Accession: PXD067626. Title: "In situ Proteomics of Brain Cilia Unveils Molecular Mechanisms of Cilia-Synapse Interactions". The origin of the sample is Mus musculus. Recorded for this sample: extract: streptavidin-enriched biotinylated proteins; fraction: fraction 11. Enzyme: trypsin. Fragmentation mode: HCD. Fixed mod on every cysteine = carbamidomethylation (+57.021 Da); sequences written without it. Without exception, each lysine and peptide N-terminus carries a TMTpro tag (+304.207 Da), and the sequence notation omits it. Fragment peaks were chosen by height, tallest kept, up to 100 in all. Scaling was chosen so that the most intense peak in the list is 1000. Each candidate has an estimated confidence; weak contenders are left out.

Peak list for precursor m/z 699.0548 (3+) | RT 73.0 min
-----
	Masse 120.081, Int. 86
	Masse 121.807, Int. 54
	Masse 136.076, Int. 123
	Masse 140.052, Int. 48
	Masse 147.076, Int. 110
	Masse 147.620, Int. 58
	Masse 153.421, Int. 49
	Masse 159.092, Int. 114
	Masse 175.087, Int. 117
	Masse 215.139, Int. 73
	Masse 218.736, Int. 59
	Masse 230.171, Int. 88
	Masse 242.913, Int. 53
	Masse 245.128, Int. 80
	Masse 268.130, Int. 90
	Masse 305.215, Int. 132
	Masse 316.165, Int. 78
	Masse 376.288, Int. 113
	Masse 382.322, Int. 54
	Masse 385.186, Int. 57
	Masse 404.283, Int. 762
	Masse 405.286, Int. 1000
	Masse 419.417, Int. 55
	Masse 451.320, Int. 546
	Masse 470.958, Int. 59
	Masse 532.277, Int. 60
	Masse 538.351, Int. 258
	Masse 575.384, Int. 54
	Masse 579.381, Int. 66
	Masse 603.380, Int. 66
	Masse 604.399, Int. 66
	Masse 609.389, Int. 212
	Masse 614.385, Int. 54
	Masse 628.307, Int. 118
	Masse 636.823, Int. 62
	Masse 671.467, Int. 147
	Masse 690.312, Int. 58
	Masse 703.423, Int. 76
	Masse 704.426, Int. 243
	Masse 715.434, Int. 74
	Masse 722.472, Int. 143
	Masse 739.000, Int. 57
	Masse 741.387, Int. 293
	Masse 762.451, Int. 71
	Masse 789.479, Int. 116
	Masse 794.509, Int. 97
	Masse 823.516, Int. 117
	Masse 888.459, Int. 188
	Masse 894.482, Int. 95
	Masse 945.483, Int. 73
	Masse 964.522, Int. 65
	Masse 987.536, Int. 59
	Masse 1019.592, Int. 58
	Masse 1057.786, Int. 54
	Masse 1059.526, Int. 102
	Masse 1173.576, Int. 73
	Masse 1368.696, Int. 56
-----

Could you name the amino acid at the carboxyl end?
Lysine, K.

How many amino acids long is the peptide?
The peptide is 13 residues long.

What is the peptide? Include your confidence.
YCLFGNNVTLASK - 0.99

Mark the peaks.
m/z 451.320: y1
m/z 741.387: b3
m/z 538.351: y2
m/z 609.389: y3
m/z 888.459: b4
m/z 722.472: y4
m/z 305.215: whole tag
m/z 136.076: imm(Y)
m/z 628.307: b2
m/z 823.516: y5
m/z 1059.526: b6
m/z 120.081: imm(F)
m/z 1173.576: b7
m/z 945.483: b5

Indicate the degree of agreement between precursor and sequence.
Using the theoretical m/z of 699.0549, one obtains an error of -0.2 ppm.

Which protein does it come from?
Guanylate cyclase soluble subunit alpha-2 (Gucy1a2, F8VQK3), residues 632 to 644.

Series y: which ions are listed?
y1, y2, y3, y4 and y5.